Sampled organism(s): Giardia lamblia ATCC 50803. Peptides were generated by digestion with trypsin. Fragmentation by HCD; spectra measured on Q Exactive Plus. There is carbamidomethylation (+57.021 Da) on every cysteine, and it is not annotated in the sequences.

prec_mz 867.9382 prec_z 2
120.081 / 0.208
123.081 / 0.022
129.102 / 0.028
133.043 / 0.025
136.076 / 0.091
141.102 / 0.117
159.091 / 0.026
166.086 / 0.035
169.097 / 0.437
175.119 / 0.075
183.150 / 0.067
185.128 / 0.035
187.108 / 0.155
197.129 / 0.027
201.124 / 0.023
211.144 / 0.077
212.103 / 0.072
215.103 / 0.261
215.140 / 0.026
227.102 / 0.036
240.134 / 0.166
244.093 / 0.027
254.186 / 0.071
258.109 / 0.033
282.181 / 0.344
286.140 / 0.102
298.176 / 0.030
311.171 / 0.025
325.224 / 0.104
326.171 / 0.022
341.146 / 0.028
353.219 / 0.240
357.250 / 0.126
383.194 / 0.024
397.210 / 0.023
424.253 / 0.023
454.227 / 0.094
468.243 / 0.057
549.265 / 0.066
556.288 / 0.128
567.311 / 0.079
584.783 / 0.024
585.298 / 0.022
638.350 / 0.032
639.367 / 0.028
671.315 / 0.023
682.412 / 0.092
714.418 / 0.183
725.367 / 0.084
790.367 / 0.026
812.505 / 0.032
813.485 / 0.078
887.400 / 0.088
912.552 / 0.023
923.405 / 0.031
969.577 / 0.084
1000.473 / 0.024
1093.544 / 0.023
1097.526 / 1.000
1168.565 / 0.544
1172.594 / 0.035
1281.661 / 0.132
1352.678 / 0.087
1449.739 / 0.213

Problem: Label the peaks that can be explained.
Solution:
Imm-F 120.081
int(AP-CO) 141.102
int(AP) 169.097
y1 175.119
int(PL-CO) 183.150
int(AI) 185.128
a2 187.108
int(LS) 201.124
int(PL) 211.144
b2 215.103
int(APA) 240.134
int(PAI) 282.181
b3 286.140
int(PLS) 298.176
int(APAI) 353.219
b4 383.194
b5 454.227
y9++ 549.265
y4 556.288
b6 567.311
y10++ 584.783
b7 638.350
y5 671.315
y13++ 725.367
y8 1000.473
y9 1097.526
y10 1168.565
y12 1352.678
y13 1449.739

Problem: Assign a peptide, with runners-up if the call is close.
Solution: DVAPAIAPLSEDFFSR (99%)

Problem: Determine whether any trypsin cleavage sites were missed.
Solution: The peptide contains none.

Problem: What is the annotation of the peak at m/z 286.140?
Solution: Peak at m/z 286.140, assigned b3: the first 3 residues (DVA), charge 1+.